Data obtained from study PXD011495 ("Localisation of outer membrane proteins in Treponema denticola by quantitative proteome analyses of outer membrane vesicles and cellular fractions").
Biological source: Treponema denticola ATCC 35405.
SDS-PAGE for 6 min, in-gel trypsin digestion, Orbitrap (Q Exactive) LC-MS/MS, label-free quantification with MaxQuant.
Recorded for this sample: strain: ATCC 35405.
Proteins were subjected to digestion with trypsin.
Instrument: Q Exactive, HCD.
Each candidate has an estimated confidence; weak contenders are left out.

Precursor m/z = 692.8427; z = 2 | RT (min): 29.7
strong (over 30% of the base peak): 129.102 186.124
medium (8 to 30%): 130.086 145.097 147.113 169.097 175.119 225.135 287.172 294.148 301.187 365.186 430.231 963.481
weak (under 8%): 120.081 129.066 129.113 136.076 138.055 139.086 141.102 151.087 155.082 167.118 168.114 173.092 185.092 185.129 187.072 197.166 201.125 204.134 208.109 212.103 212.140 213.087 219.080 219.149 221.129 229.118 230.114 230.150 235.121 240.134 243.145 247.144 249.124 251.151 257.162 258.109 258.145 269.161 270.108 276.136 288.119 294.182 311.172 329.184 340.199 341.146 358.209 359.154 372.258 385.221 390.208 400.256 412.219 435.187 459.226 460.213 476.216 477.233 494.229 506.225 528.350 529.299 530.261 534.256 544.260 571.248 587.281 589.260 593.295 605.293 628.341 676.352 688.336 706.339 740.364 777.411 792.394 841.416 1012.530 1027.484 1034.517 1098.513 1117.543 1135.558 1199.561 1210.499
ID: GKTAGETFVEAM[Oxidation]K (prob. 99%)
Modified residues: oxidation on M12
Formula: C59H97N15O21S
Calculated mass: 1383.6704 Da
Precursor error: +0.3 ppm
Explained intensity: 66%
Bonds covered: 10 of 12
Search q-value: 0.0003
Source protein: Lipoprotein (TDE_0186, Q73RA5)
Species: Treponema denticola
Neutral mass: 1383.671 Da
Order not fixed by the main ion series: G1-K2, G5-E6
What each peak is: imm(F) at 120.081, y1-18 at 129.102, y1-17 at 130.086, y1 at 147.113, b2-18 at 168.114, b2-17 at 169.097, b2 at 186.124, TAG-18 internal at 212.103, TAG internal at 230.114, y2-64 at 230.150, AGE internal at 258.109, b3-18 at 269.161, GET-18 internal at 270.108, y2-18 at 276.136, b3 at 287.172, GET internal at 288.119, y2 at 294.148, y3-64 at 301.187, b4-18 at 340.199, b4 at 358.209, TAGE internal at 359.154, y3 at 365.186, y4-64 at 430.231, GETF internal at 435.187, y4-18 at 476.216, ETFV internal at 477.233, y4 at 494.229, y5-64 at 529.299, y5 at 593.295, y6 at 740.364, y7-64 at 777.411, b8 at 792.394, y7 at 841.416, y9-64 at 963.481, y9 at 1027.484, y10-64 at 1034.517, y10 at 1098.513, y11-64 at 1135.558, y11 at 1199.561